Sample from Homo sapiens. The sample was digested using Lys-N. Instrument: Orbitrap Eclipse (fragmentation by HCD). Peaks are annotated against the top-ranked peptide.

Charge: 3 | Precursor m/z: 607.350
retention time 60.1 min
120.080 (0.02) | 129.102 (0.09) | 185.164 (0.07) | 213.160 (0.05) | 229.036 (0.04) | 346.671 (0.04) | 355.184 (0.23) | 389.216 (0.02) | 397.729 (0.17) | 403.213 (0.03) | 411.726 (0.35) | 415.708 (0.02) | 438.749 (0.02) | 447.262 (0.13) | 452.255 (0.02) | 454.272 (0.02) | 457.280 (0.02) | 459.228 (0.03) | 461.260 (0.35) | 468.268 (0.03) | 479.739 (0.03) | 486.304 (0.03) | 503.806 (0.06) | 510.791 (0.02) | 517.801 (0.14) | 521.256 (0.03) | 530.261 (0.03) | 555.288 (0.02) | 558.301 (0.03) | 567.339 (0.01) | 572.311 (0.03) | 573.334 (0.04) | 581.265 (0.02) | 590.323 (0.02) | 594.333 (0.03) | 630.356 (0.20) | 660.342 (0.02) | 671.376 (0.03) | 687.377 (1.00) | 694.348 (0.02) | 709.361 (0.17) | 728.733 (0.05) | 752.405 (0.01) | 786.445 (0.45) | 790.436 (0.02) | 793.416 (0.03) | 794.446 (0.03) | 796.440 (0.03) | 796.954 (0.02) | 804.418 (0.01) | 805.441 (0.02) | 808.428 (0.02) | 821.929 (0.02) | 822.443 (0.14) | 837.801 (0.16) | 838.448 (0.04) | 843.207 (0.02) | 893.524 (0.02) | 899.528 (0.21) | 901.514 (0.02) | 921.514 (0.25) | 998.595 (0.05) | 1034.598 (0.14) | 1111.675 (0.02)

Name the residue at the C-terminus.
P, proline.

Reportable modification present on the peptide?
No modifications to list.

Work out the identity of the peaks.
| m/z | ion |
|---|---|
| 486.304 | y4 |
| 573.334 | y5 |
| 630.356 | y6 |
| 687.377 | y7 |
| 786.445 | y8 |
| 899.528 | y9 |
| 998.595 | y10 |
| 1111.675 | y11 |
| 457.280 | b4 |
| 594.333 | b5 |
| 709.361 | b6 |
| 355.184 | b6^2 |
| 822.443 | b7 |
| 411.726 | b7^2 |
| 921.514 | b8 |
| 461.260 | b8^2 |
| 1034.598 | b9 |
| 517.801 | b9^2 |
| 567.339 | b10^2 |
| 796.440 | b15^2 |
| 794.446 | y15-17^2 |
| 346.671 | b6-17^2 |
| 403.213 | b7-17^2 |
| 452.255 | b8-18^2 |
| 893.524 | a8 |
| 185.164 | IV-28 internal |
| 213.160 | IV internal |

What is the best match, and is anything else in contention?
KSQIHDIVLVGGSTRIP
Posterior probability: 99%
Alternative assignments: none in contention

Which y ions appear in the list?
y4, y5, y6, y7, y8, y9, y10 and y11.

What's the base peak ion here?
What appears at m/z 687.377 is y7, namely the last 7 residues (GGSTRIP), charge 1+.

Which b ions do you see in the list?
b4, b5, b6, b7, b8, b9, b10 and b15.

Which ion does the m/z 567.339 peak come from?
The peak at m/z 567.339 is b10^2: the first 10 residues (KSQIHDIVLV), charge 2+.